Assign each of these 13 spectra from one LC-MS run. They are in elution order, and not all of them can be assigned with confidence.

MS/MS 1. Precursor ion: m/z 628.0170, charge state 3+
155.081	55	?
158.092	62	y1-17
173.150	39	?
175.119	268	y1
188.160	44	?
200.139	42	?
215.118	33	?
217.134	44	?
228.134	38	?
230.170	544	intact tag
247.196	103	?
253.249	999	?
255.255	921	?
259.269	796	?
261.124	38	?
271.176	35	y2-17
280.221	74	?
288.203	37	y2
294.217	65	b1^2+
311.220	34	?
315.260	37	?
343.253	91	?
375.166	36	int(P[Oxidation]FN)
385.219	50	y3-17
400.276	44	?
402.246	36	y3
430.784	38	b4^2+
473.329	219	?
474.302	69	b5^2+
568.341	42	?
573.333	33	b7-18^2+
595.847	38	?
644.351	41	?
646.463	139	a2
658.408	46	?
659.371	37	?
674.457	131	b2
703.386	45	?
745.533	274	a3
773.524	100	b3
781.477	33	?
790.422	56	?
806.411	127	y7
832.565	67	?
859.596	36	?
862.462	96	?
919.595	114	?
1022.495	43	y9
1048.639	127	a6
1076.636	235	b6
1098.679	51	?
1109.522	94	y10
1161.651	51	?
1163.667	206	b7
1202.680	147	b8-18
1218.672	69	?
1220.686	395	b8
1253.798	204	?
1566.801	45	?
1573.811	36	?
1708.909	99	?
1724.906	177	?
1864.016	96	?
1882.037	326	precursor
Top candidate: [TMT6plex]-K[TMT6plex]SVSSESGP[Oxidation]FNLR [65%]; or none of these [35%]
Observed mass: 1881.029 Da

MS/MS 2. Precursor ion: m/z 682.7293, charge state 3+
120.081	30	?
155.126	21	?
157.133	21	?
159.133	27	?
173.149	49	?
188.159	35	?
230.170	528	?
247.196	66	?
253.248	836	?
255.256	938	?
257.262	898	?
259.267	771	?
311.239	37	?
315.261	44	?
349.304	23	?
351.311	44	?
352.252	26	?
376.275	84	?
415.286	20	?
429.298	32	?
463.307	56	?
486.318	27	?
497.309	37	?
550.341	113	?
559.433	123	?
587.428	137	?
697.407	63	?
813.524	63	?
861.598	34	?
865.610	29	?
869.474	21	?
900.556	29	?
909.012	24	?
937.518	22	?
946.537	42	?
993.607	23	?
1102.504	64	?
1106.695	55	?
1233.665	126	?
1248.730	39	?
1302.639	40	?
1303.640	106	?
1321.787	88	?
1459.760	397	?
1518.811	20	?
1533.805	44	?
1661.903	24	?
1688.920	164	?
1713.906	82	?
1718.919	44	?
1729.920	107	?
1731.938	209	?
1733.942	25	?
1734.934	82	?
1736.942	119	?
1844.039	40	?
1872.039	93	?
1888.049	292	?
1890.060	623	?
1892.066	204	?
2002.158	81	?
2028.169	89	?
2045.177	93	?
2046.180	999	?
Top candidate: no peptide assigned
Observed mass: 2045.166 Da

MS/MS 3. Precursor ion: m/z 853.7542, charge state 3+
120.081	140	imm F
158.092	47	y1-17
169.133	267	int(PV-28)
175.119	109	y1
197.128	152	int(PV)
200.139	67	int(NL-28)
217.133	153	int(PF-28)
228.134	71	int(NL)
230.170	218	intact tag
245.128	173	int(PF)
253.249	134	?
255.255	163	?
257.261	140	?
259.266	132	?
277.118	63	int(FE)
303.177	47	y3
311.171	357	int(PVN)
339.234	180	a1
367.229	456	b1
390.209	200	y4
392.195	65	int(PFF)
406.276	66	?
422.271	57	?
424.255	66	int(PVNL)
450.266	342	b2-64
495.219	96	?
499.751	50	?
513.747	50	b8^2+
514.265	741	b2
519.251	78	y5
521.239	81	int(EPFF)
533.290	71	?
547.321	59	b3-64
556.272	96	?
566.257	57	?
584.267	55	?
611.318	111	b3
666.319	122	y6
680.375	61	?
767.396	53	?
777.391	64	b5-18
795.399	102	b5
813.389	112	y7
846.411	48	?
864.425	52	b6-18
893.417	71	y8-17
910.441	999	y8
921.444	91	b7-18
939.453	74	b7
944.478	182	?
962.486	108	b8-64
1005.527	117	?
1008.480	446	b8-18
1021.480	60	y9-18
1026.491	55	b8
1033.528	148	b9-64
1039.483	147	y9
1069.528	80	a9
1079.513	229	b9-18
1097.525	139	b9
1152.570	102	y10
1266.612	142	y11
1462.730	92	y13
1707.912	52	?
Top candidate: [TMT6plex]-HM[Oxidation]PPSSGSAPVNLEPFFESAGR [95%]
Calculated monoisotopic mass: 2558.2427 Da
Bond coverage: 17 of 21
Observed mass: 2558.241 Da
Termini: one end was not made by the enzyme

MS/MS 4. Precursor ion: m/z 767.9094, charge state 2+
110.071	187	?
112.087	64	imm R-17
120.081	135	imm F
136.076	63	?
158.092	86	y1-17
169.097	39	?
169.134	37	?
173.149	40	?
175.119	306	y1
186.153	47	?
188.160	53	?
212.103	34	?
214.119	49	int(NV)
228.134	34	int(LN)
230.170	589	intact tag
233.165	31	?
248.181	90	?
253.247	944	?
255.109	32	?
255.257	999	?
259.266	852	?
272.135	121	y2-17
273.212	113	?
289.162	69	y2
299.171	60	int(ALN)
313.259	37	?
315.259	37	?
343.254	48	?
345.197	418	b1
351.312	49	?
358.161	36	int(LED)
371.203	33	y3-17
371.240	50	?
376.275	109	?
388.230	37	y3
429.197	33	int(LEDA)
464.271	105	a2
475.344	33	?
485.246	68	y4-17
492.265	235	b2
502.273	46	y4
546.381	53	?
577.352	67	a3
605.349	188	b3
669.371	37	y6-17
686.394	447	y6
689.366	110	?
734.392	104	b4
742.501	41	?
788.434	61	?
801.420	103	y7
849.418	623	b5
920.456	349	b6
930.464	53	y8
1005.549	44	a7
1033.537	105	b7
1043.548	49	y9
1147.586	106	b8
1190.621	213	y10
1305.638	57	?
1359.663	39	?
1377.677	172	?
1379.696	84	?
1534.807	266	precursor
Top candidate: [TMT6plex]-DFLEDALNVNR [75%]; or none of these [25%]
Observed mass: 1533.804 Da

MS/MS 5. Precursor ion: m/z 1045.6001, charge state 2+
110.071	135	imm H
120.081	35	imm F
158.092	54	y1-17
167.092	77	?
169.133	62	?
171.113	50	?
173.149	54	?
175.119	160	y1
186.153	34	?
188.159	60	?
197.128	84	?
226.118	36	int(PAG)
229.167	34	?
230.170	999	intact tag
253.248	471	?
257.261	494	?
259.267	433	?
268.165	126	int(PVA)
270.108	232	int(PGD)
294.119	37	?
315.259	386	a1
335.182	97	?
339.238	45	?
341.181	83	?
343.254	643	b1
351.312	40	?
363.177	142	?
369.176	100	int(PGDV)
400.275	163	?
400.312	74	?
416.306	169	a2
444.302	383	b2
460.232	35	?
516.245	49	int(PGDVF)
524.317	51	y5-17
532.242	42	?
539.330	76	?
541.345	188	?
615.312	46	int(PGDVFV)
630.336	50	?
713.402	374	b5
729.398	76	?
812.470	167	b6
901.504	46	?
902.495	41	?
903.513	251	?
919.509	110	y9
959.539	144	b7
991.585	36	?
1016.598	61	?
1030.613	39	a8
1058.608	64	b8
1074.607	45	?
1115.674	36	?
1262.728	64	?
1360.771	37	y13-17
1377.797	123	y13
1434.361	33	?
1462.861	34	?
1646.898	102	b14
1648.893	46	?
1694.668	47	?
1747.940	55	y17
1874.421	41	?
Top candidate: [TMT6plex]-LTPGDVFVIPAGH[Oxidation]PVAVR [40%]; or [TMT6plex]-LTPGDVFVIP[Oxidation]AGHPVAVR [30%]; or none of these [30%]
Too few site-determining ions to place the modification firmly.
Observed mass: 2089.186 Da

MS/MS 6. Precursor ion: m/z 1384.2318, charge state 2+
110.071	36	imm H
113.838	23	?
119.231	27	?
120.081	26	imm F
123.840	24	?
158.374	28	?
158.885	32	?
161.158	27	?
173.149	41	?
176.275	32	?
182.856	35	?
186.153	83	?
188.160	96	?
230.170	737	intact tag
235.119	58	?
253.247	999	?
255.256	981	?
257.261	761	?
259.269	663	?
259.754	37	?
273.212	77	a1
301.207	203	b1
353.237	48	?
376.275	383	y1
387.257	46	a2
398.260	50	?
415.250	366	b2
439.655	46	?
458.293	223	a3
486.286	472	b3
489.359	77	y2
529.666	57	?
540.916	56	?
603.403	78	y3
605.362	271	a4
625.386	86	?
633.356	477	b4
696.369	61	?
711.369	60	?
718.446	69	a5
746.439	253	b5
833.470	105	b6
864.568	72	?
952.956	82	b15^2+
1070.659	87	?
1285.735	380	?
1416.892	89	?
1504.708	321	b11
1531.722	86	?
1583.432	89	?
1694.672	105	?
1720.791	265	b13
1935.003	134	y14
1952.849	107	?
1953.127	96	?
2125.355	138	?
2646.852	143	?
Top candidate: [TMT6plex]-ANAFLSPHHYDSEAILFNIK[TMT6plex], carrying a sodium ion in place of a proton (+21.982 Da) at an undetermined site [90%]
Observed mass: 2766.449 Da

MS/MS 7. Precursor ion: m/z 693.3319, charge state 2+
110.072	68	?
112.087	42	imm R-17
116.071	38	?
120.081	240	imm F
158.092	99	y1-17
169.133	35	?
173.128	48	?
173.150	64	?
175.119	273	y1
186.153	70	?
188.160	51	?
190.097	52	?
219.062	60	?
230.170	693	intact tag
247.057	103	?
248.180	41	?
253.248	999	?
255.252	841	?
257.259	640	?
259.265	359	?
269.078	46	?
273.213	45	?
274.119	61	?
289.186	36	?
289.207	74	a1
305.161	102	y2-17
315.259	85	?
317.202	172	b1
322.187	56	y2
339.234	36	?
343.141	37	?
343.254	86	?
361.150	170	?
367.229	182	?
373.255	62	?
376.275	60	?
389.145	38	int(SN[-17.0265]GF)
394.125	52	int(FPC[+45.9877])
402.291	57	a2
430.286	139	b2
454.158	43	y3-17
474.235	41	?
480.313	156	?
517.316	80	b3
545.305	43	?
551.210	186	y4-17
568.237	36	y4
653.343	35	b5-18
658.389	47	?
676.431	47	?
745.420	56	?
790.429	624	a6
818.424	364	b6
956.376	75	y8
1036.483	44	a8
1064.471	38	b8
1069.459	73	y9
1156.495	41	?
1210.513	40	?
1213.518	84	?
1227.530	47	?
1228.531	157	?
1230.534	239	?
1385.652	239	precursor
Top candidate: [+229.1629]-SISN[-17.0265]GFPC[+45.9877]FR [40%]; or none of these [60%]
Observed mass: 1384.649 Da

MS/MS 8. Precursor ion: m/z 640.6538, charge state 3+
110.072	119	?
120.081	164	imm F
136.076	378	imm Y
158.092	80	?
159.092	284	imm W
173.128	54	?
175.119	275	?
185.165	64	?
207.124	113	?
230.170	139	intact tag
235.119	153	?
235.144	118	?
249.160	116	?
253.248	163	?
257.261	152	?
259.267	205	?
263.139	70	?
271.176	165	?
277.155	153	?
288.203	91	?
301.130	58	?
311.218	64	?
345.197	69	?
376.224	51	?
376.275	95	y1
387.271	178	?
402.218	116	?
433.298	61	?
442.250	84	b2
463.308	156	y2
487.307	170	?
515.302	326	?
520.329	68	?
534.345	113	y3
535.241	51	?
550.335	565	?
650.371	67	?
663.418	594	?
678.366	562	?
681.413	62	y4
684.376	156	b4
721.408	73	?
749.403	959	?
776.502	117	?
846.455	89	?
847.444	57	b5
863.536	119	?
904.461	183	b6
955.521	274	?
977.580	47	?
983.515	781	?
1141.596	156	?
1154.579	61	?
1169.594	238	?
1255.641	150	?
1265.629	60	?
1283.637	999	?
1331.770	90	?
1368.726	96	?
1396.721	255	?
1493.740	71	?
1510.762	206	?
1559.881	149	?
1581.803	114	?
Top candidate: [+229.1629]-PDIEYGWC[+45.9877]FASK[+229.1629] [90%]
Observed mass: 1918.940 Da

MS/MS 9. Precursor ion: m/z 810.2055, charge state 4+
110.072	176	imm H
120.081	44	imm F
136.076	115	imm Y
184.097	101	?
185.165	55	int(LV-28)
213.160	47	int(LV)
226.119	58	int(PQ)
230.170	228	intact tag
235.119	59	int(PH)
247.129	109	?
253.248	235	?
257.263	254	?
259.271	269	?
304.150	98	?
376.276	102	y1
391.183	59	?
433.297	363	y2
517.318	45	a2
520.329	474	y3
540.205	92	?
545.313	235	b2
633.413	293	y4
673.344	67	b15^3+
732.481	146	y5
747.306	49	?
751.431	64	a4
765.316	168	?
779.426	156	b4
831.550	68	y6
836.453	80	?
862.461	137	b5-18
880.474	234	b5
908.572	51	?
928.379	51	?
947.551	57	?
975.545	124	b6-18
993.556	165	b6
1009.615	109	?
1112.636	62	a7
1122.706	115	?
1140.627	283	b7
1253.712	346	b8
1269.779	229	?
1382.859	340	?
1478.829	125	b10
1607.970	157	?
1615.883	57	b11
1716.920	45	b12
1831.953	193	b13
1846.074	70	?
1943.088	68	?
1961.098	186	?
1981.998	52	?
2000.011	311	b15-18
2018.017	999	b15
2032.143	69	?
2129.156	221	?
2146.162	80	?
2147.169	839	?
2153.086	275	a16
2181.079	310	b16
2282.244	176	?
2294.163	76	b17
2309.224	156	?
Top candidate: [TMT6plex]-SK[Succinyl]PHTIFLPQHTDADYILVVLSGK[TMT6plex] [90%]
Calculated monoisotopic mass: 3236.7851 Da
Bond coverage: 19 of 23
Observed mass: 3236.793 Da

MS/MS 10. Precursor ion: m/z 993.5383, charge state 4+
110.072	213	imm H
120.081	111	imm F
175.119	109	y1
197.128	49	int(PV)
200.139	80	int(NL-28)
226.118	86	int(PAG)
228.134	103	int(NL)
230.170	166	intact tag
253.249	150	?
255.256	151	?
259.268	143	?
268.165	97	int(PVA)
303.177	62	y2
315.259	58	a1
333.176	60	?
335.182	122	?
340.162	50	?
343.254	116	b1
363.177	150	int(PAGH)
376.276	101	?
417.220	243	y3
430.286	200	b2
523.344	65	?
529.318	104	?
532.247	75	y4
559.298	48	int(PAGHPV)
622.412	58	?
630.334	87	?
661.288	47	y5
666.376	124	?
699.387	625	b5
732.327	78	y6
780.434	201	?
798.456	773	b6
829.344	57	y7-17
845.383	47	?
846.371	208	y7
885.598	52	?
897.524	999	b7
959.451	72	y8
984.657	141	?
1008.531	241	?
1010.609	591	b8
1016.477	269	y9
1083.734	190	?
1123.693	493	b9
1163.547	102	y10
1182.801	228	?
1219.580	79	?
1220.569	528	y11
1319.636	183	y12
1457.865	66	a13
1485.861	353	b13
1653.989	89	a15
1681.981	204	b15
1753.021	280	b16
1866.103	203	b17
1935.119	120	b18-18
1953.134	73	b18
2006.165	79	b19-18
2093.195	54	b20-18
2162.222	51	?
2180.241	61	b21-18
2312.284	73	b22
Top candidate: [TMT6plex]-LSPGDVVIIPAGHPVAISASSNLNLVGFGINAEN[Deamidated]NQR [98%]
Calculated monoisotopic mass: 3970.1115 Da
Bond coverage: 25 of 36
Observed mass: 3970.124 Da

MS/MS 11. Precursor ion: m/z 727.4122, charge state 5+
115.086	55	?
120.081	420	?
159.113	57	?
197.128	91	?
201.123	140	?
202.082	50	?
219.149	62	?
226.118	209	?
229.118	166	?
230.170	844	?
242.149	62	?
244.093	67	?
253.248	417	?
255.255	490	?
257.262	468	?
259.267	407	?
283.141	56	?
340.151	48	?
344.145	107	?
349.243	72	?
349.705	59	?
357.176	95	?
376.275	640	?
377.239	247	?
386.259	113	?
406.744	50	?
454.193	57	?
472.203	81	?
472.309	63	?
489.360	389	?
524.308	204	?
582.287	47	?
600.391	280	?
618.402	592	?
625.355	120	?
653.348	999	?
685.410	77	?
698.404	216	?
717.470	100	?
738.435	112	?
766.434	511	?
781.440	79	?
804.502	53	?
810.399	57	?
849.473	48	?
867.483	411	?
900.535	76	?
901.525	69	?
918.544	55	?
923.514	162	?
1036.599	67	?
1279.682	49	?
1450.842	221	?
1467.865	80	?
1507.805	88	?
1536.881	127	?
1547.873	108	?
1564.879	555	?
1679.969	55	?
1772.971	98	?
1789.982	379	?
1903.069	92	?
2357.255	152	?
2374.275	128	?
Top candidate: unknown
Observed mass: 3632.025 Da

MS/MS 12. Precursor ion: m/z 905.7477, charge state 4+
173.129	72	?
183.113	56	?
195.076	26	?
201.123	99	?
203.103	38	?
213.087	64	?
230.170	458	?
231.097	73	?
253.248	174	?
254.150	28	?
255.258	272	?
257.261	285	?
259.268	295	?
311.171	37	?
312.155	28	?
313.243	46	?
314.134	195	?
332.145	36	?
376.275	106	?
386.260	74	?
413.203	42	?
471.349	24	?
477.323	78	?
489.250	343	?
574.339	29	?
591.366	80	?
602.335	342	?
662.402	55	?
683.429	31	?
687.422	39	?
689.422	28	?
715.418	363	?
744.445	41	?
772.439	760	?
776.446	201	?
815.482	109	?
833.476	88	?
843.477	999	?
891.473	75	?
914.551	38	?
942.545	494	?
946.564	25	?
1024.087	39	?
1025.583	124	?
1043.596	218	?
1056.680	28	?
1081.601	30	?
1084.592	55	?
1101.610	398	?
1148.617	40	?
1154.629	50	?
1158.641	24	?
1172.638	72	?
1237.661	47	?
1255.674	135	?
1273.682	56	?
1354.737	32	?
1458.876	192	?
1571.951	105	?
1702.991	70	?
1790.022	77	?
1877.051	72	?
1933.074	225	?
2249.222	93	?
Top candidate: unidentified
Observed mass: 3618.962 Da

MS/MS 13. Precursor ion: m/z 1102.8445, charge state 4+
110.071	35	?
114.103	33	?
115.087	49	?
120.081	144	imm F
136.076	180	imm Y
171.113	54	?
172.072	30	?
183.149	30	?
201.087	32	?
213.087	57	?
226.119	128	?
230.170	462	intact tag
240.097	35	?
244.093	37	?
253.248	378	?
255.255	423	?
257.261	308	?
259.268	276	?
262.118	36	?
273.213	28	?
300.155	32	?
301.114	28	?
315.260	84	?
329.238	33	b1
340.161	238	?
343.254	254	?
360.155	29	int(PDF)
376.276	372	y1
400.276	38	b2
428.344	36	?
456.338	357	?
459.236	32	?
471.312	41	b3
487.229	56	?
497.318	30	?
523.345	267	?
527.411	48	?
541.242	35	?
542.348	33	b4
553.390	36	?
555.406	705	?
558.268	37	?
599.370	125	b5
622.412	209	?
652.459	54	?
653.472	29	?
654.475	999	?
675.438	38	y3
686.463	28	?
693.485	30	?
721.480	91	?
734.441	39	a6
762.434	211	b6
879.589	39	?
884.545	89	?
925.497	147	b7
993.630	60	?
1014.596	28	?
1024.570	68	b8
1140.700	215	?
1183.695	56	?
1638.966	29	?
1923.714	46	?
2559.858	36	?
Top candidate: [TMT6plex]-VAAAGYYVVVPDFFN[Deamidated]GEPYNPENPDK[TMT6plex]PLPIWIK[TMT6plex] [70%]; or [TMT6plex]-VAAAGYYVVVPDFFNGEPYNPENPDK[TMT6plex]PLPIWIK[TMT6plex] picked at isotope +1 [10%]; or [TMT6plex]-VAAAGYYVVVPDFFNGEPYN[Deamidated]PENPDK[TMT6plex]PLPIWIK[TMT6plex] [5%]; or none of these [15%]
The 1 Da shift has two readings: isotope or deamidation.
Observed mass: 4407.349 Da

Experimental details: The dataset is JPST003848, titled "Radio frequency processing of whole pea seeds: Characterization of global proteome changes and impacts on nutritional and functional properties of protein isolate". In terms of species, the sample is from Lathyrus oleraceus subsp. oleraceus. Sample details: material: seed protein isolate. The peptides result from digestion with trypsin. The experiment used Q Exactive as its mass spectrometer.